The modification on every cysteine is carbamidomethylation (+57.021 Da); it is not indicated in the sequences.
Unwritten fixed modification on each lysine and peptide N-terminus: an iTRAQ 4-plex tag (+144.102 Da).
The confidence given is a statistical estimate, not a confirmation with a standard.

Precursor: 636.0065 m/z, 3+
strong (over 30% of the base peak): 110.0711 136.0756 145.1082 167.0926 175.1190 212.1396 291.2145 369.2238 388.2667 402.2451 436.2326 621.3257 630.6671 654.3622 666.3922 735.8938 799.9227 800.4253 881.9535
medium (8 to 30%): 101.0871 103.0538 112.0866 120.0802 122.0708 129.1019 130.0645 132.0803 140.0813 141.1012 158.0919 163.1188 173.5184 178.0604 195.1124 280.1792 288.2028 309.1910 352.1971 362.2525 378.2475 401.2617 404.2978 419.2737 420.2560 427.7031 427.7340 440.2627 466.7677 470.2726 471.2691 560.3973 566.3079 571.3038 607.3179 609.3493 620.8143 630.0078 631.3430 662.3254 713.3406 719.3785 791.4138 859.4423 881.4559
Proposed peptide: YQYGGLNSGRPVTPPR
Certainty: 99%
Alternative assignments: none found
Molecular formula: C82[13C]3H132N25[15N]O24
Mass error: -0.1 ppm
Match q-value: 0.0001
From protein: Serine/threonine-protein phosphatase PP1-beta catalytic subunit (PPP1CB, P62140)
Neutral mass: 1904.998 Da
Assigned peaks:
- 112.0866: immonium R-NH3
- 136.0756: immonium Y
- 145.1082: whole tag
- 158.0919: y(1)-NH3
- 175.1190: y(1)
- 280.1792: a(1)
- 352.1971: y(3)-NH3
- 369.2238: y(3)
- 436.2326: b(2)
- 440.2627: y(8)^2+
- 470.2726: y(4)
- 571.3038: a(3)
- 620.8143: b(10)^2+
- 630.0078: parent-H2O^3+
- 654.3622: y(13)^2+
- 666.3922: y(6)
- 713.3406: b(5)
- 735.8938: y(14)^2+
- 791.4138: y(15)-NH3^2+
- 799.9227: y(15)^2+
- 800.4253: y(15)^2+ M+1

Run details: Organism of origin: Homo sapiens. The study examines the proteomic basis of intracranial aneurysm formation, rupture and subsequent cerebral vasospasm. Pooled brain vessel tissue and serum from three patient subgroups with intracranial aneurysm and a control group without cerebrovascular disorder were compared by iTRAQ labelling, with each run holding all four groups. The protease here was trypsin. Mass spectrometer: LTQ Orbitrap. Fragmentation method: HCD.